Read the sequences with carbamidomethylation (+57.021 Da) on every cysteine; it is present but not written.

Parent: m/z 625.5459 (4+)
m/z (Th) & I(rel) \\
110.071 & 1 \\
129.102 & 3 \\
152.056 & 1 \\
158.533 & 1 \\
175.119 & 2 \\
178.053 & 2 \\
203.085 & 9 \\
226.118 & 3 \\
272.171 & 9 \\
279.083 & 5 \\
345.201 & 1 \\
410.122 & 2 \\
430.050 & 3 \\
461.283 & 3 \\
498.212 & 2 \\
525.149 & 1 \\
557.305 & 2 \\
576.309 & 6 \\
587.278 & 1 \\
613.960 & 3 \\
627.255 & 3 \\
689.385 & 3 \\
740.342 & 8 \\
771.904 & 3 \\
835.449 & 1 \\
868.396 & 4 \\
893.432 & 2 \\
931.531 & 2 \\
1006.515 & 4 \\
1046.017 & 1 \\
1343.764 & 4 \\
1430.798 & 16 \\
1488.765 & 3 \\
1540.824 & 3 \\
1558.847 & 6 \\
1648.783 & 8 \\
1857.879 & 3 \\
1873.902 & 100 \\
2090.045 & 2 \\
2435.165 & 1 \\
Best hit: M[+15.9949]MMDSSNQQSNAKVELLDSARK (confidence 0.45); MM[+15.9949]MDSSNQQSNAKVELLDSARK (confidence 0.40)
The doubt is over which residue is modified.
Protein: Methyl-accepting chemotaxis protein II (tar, P07017)
Location: 74-95
Protein's organism: Escherichia coli
Labelled peaks (first sequence):
  129.102 y1-H2O
  279.083 b2
  345.201 y6^2
  410.122 b3
  461.283 y4
  525.149 b4
  576.309 y5
  689.385 y6
  835.449 y15-NH3^2
  931.531 y8
  1343.764 y12
  1430.798 y13
  1540.824 y14-H2O
  1558.847 y14
  2090.045 y19

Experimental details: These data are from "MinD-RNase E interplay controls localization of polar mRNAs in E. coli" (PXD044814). Organism of origin: Escherichia coli. Conditions of this sample: strain: chi1488 (minicell-producing); material: minicells (cell poles); extract: anti-GFP pull-down of MS2-GFP-bound RNA, on-bead tryptic digest. Proteolysis: trypsin. The instrument used was Q Exactive Plus. Note that fragments of known charge are reported as if singly charged.